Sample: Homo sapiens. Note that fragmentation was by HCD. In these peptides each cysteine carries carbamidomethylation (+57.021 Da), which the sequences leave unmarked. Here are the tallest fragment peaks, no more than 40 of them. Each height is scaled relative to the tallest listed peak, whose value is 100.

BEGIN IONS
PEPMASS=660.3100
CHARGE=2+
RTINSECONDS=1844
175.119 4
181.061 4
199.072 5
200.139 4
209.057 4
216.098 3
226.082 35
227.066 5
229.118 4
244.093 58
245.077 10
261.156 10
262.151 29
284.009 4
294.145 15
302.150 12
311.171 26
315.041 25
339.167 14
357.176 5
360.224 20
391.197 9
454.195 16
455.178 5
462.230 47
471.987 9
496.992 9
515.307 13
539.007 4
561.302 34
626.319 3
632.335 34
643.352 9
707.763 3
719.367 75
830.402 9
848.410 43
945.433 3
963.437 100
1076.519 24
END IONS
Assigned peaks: y9 963.437 | y7 719.367 | b2 244.093 | y4 462.230 | y8 848.410 | b2-H2O 226.082 | y6 632.335 | y5 561.302 | y2 262.151 | y10 1076.519 | b4-H2O 454.195 | b3-H2O 339.167 | int DE 245.077 | y8-H2O 830.402 | y3 391.197 | b3 357.176 | b2-NH3 227.066 | b4-NH3 455.178 | int ID 229.118 | y1 175.119 | y9-H2O 945.433 | a2 216.098
Peptide candidates:
1) ENIDESAVAESR, 0.99
Explained intensity: 76%
Bonds covered: 10 of 11
Source protein: START domain-containing protein 10 (STARD10, Q9Y365)
Neutral mass: 1318.605 Da
Order taken from the database: E1-N2